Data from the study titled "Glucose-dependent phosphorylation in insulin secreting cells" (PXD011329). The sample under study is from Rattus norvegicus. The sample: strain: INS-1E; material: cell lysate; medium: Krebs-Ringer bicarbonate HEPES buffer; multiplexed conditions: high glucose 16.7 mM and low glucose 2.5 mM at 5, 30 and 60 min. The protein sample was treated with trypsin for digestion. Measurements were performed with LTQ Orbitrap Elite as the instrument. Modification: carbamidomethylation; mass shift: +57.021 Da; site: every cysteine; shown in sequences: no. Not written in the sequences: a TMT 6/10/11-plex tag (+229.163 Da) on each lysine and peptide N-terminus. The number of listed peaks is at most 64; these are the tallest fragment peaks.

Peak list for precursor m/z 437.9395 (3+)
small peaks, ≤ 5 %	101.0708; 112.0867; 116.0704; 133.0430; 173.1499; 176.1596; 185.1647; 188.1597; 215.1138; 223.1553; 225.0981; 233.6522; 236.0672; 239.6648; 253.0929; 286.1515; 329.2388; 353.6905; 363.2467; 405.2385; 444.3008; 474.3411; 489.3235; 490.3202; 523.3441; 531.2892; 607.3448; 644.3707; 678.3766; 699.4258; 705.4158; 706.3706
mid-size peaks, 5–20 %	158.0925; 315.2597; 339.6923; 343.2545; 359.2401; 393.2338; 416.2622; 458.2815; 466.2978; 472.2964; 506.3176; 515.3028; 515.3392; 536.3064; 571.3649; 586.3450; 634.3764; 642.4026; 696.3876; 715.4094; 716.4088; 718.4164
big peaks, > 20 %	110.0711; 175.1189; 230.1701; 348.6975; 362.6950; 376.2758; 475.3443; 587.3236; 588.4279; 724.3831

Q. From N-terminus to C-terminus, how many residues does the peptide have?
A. A total of 7 residues.

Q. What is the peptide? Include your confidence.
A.
* IEDHIVK [0.99]

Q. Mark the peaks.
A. 110.0711 H immonium, 225.0981 internal DH-CO, 230.1701 cleaved tag, 253.0929 internal DH, 315.2597 a1, 343.2545 b1, 353.6905 b4-H2O^2+, 362.6950 b4^2+, 363.2467 y4^2+, 376.2758 y1, 444.3008 a2, 472.2964 b2, 475.3443 y2, 587.3236 b3, 588.4279 y3, 696.3876 a4, 706.3706 b4-H2O, 724.3831 b4

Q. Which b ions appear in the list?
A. b1, b2, b3 and b4.

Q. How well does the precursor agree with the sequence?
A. Calculated m/z 437.9394 implies an error of +0.2 ppm.

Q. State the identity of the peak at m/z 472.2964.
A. It is b2 at m/z 472.2964: the first 2 residues (IE), charge 1+.